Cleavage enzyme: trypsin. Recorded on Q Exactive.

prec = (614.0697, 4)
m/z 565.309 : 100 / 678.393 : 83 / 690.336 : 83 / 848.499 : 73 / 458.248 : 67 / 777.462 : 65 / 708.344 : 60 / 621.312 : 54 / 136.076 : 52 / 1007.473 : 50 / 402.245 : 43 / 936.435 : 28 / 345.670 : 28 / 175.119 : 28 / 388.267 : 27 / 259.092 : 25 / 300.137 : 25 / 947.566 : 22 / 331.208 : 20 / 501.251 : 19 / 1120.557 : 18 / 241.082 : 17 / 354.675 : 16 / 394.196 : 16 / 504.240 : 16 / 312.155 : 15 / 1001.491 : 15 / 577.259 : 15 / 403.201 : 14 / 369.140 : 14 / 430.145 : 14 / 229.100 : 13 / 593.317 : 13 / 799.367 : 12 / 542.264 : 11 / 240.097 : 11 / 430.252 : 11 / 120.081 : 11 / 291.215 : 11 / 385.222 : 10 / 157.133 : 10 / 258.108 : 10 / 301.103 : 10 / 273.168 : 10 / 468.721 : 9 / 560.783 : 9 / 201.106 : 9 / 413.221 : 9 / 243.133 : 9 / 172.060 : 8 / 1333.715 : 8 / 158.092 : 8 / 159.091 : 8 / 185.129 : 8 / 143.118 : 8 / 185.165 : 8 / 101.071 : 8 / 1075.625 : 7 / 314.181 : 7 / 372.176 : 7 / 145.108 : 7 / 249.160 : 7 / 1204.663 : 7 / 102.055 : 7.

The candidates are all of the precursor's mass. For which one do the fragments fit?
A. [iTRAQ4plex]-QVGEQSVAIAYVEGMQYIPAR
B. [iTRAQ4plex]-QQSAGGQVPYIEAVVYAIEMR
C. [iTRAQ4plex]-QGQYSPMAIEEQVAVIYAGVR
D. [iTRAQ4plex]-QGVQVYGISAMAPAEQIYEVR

The answer is C.

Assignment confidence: very high
Matched peaks:
* 565.309 = y_5
* 678.393 = y_6
* 690.336 = b_5-H2O
* 848.499 = y_8
* 458.248 = b_3
* 777.462 = y_7
* 708.344 = b_5
* 621.312 = b_4
* 136.076 = Y immonium
* 1007.473 = b_8
* 402.245 = y_4
* 936.435 = b_7
* 175.119 = y_1
* 259.092 = internal EE
* 300.137 = internal PMA
* 947.566 = y_9
* 331.208 = y_3
* 1120.557 = b_9
* 241.082 = internal EE-H2O
* 229.100 = internal PM
* 593.317 = a_4
* 542.264 = internal PMAIE
* 240.097 = internal EQ-H2O
* 430.252 = a_3
* 385.222 = y_4-NH3
* 157.133 = internal AI-CO
* 258.108 = internal EQ
* 273.168 = b_1
* 201.106 = internal PM-CO
* 413.221 = internal PMAI
* 243.133 = internal IE
* 1333.715 = y_12
* 158.092 = y_1-NH3
* 185.129 = internal AI
* 101.071 = Q immonium
* 1075.625 = y_10
* 314.181 = y_3-NH3
* 372.176 = internal IEE
* 145.108 = intact tag
* 1204.663 = y_11
* 102.055 = E immonium